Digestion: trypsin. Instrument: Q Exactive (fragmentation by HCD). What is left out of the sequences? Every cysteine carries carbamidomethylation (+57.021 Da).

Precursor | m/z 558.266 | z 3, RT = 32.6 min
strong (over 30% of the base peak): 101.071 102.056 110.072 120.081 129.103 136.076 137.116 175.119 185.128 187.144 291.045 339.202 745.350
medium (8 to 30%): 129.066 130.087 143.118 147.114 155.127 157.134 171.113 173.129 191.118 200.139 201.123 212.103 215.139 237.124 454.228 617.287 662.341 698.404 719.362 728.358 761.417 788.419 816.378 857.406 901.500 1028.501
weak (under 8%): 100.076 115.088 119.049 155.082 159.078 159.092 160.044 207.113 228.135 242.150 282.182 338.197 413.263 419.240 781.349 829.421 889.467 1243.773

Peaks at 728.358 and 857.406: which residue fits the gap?
The peaks are 129.048 apart, matching glutamate (E) with residue mass 129.043.

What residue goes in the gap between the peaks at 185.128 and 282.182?
The observed gap, 97.054, agrees with the residue mass of proline (P), 97.053.

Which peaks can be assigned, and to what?
m/z 136.08: imm(Y)
m/z 339.20: y3
m/z 120.08: imm(F)
m/z 745.35: y7
m/z 102.06: imm(E)
m/z 185.13: y1
m/z 617.29: y5
m/z 454.23: y4
m/z 728.36: b6
m/z 816.38: y8
m/z 857.41: b7
m/z 282.18: y2

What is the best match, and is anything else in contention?
IFR[Label:13C(6)15N(4)]DGEEAGAYDGPR[Label:13C(6)15N(4)]
Confidence in the match: high
Alternatives: none found

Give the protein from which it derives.
Protein disulfide-isomerase A3 (PDIA3, P30101, Homo sapiens), residues 105 to 119.